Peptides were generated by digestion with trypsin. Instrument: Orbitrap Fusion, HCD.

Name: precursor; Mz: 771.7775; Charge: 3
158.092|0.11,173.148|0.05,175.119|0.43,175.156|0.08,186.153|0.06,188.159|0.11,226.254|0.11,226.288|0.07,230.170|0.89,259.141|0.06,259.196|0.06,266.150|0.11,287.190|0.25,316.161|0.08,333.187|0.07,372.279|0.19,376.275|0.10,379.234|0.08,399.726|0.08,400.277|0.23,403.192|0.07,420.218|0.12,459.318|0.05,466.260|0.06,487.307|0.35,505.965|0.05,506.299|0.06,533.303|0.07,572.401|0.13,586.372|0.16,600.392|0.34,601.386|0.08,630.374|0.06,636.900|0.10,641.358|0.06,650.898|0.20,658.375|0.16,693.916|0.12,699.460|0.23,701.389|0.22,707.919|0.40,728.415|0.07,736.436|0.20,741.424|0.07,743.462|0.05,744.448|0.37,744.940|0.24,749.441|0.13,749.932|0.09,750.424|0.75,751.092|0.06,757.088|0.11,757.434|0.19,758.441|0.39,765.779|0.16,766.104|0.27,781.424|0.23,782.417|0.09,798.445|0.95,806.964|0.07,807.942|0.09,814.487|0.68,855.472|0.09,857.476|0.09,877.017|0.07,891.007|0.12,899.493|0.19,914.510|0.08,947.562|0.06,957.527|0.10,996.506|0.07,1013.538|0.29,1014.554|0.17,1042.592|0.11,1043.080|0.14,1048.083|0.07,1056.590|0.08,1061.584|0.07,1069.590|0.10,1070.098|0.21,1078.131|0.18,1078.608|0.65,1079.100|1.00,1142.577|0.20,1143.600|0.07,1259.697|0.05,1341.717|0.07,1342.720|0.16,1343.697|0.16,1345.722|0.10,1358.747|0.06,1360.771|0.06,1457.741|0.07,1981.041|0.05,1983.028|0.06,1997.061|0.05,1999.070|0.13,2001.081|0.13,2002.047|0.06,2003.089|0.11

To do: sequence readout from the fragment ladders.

Given a precursor m/z of 771.7775 and a charge of 3+, the neutral mass equals 2312.311 Da.

Here is the y series, read from the C-terminus and starting from water plus a proton (19.018):
y1 175.119: +156.101 = R
y3 333.187: +158.068 = a gap consistent with A + S, or G + T
y4 420.218: +87.031 = S
y5 533.303: +113.085 = L/I
y7 701.389: +168.086 = a gap consistent with A + P
y8 798.445: +97.056 = P
y9 899.493: +101.048 = T
y10 1013.538: +114.045 = N
y11 1142.577: +129.039 = E
Gap from the last y ion to MH+: 1170.74 = a gap, left open

Start at 1.007 (a proton) and follow the b series from the N-terminus:
b1 287.190: +286.183 = G with the terminal +229.16
b2 400.277: +113.087 = L/I
b3 487.307: +87.030 = S
b4 600.392: +113.085 = L/I
b5 699.460: +99.068 = V
b6 814.487: +115.027 = D

b 814.487 plus y 1142.577 differs from the neutral mass plus two protons by 357.26 = K(+229.16)

Together the steps give [TMT6plex]-GLSLVDK[TMT6plex]ENTP[168.086]LS[158.068]R, with each open stretch written as its mass. L = Leu or Ile.

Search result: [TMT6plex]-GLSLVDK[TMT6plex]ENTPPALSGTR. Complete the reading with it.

PA weighs 168.090, for the gap of 168.086.
GT weighs 158.069, for the gap of 158.068.
Calculated mass 2312.311 Da; observed 2312.311 Da.

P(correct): 0.99
Matched peaks: 798.45 [y8], 230.17 [intact tag], 750.42 [y12²⁺], 814.49 [b6], 175.12 [y1], 707.92 [b9²⁺], 758.44 [b10²⁺], 487.31 [b3], 600.39 [b4], 1013.54 [y10], 766.10 [precursor-NH3³⁺], 287.19 [b1], 781.42 [y8-NH3], 699.46 [b5], 400.28 [b2], 701.39 [y7], 1070.10 [b17²⁺], 650.90 [b8²⁺], 1142.58 [y11], 372.28 [a2], 899.49 [y9], 586.37 [b7²⁺], 765.78 [precursor-H2O³⁺], 749.44 [b10-H2O²⁺], 891.01 [b13²⁺], 420.22 [y4], 266.15 [int. PPA], 158.09 [y1-NH3], 957.53 [y16²⁺], 807.94 [y13²⁺], 857.48 [y14²⁺], 749.93 [b10-NH3²⁺], 379.23 [int. PPAL], 316.16 [y3-NH3], 399.73 [y8²⁺], 741.42 [y12-H2O²⁺], 996.51 [y10-NH3], 333.19 [y3], 403.19 [y4-NH3], 1061.58 [b17-NH3²⁺], 806.96 [b11²⁺], 533.30 [y5], 947.56 [b14²⁺], 259.14 [y2-NH3], 259.20 [a1], 459.32 [a3]